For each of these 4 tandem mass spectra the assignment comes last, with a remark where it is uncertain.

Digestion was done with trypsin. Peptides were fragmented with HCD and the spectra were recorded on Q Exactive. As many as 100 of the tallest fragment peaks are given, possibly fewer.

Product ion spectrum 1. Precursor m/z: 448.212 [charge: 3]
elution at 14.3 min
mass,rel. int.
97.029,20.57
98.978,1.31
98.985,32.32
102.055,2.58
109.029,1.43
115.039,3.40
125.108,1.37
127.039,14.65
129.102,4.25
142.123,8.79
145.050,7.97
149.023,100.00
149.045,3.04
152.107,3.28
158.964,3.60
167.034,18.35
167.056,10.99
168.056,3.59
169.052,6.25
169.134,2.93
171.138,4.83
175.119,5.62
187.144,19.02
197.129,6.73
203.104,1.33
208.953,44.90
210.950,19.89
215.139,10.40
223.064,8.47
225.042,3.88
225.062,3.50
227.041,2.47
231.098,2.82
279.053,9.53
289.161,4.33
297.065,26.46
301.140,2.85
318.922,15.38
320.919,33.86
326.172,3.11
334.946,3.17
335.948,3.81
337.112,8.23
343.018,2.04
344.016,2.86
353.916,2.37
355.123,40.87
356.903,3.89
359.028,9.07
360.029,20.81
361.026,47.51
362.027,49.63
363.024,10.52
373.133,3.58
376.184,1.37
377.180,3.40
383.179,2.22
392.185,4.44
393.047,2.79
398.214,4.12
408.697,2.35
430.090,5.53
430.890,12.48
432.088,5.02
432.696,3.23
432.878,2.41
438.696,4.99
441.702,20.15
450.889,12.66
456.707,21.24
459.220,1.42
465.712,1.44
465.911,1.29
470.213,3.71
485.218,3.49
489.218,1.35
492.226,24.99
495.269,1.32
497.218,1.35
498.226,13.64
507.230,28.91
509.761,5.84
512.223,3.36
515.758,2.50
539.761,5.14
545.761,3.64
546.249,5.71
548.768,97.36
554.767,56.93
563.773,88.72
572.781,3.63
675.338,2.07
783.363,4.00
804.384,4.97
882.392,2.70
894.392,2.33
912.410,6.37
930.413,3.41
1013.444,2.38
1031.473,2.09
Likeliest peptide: unassigned

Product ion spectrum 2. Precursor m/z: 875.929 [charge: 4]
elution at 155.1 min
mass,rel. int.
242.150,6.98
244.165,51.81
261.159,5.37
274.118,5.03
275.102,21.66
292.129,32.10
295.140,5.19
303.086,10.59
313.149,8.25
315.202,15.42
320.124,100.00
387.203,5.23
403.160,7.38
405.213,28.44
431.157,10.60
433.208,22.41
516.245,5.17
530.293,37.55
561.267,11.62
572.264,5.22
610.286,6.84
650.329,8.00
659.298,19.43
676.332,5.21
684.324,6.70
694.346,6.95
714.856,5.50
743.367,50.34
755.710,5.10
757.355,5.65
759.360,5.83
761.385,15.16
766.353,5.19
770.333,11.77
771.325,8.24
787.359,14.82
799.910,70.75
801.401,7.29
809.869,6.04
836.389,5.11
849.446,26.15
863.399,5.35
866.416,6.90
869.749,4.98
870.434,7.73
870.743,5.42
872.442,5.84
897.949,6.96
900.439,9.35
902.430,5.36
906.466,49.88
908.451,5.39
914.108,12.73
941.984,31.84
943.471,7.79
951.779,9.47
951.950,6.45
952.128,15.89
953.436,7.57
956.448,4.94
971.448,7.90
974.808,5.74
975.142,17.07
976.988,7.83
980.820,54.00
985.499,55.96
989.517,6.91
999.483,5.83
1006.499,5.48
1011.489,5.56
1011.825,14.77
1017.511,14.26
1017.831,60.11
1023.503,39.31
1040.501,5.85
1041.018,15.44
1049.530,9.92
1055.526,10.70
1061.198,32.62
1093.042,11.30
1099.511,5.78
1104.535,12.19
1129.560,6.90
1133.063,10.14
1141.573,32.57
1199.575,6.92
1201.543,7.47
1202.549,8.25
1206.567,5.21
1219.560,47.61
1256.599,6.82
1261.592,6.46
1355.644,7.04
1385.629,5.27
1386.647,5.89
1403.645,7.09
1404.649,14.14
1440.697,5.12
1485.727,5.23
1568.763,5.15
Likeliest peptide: no reliable match

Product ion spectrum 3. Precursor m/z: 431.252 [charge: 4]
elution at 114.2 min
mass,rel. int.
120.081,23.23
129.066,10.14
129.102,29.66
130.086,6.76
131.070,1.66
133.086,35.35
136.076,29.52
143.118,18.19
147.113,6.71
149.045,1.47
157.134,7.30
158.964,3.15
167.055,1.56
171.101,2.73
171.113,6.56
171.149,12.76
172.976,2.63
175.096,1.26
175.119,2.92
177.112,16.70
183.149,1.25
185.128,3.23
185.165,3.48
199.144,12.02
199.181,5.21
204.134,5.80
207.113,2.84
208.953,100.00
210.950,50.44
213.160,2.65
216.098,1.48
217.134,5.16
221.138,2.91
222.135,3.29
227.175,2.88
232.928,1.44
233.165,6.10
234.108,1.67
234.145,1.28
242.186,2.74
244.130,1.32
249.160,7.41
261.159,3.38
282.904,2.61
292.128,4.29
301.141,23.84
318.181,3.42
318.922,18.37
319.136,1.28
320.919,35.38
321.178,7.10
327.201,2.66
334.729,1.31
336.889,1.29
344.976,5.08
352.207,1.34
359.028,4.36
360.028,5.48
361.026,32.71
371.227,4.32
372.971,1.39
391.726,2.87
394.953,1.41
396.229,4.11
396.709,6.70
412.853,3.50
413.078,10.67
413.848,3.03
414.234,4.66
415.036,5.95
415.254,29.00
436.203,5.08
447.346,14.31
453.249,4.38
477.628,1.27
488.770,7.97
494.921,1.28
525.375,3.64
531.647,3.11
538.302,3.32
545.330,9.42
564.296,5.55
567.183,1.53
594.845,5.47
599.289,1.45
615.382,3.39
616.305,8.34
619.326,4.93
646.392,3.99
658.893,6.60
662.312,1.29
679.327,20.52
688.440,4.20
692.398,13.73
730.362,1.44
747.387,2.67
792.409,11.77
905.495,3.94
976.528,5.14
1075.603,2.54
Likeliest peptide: unassigned

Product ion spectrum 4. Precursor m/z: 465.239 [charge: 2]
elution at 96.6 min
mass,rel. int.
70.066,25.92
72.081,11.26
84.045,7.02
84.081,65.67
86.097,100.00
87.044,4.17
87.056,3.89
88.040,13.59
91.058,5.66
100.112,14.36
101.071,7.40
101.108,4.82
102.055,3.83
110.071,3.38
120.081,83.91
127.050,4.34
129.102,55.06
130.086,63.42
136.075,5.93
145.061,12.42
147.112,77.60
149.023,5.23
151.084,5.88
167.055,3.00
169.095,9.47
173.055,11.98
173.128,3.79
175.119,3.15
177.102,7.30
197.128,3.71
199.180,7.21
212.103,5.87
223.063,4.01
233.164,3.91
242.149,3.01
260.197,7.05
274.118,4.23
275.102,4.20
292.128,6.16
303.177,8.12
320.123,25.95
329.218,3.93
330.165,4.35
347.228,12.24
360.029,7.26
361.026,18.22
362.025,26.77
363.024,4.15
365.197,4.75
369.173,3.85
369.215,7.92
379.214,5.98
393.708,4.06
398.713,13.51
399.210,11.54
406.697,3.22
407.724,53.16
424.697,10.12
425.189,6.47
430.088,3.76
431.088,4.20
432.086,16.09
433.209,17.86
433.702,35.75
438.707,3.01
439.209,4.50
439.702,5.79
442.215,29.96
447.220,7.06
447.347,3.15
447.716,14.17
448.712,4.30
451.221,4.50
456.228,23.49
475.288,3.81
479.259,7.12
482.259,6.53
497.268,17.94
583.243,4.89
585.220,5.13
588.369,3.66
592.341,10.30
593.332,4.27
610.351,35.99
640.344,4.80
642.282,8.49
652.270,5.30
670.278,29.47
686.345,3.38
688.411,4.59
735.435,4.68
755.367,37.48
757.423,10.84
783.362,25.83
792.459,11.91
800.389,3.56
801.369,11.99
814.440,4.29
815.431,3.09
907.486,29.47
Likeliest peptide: KTVESSLK with a potassium ion in place of a proton (+37.956 Da) (unlocalised), high, 90%
Labelled peaks: 72.081 is imm V | 84.081 is imm K-NH3 | 86.097 is imm L/I | 101.108 is a1 | 129.102 is y1-H2O | 130.086 is y1-NH3 | 147.112 is y1 | 260.197 is y2 | 292.128 is b5²⁺ | 329.218 is b3 | 347.228 is y3 | 456.228 is parent-H2O²⁺ | 583.243 is b5 | 642.282 is a6 | 652.270 is b6-H2O | 670.278 is b6 | 755.367 is a7 | 783.362 is b7 | 801.369 is y7